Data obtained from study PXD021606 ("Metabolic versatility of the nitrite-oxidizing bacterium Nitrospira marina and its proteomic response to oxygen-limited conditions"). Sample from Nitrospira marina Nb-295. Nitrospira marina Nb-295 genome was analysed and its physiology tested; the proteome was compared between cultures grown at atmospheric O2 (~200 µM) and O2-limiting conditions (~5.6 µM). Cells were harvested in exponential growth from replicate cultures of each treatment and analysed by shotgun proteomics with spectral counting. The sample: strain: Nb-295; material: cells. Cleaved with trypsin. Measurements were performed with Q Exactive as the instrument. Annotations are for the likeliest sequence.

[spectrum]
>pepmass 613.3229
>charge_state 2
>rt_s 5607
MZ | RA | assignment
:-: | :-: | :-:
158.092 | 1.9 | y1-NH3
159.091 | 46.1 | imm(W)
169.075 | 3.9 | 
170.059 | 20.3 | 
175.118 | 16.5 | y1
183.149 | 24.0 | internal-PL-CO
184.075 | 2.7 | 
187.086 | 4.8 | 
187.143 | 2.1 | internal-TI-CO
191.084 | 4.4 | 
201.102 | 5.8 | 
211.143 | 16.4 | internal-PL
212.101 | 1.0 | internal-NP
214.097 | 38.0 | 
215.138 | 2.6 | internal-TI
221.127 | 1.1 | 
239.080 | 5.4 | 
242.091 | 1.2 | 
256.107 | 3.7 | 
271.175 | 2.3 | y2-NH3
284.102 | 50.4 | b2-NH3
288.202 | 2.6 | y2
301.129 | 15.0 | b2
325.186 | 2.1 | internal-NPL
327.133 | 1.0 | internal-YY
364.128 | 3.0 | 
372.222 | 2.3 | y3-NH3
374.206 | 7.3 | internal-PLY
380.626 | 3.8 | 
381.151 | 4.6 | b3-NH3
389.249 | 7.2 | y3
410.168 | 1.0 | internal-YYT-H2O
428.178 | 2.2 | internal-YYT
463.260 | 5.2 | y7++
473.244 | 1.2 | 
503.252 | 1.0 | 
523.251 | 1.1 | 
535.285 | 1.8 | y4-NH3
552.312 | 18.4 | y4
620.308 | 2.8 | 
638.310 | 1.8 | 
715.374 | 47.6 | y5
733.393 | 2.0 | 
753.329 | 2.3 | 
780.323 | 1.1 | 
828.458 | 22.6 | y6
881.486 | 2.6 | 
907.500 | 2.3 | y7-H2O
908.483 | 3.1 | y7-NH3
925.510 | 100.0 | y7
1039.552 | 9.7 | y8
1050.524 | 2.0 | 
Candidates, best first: {"WNPLYYTIR": "secure"}
Modified residues: none
Molecular formula: C60H84N14O14
Calculated mass: 1224.6291 Da
Precursor error: +1.7 ppm
Share of listed intensity explained: 78%
Backbone bonds with an ion: 8 of 8
Residues whose order the peaks leave open: none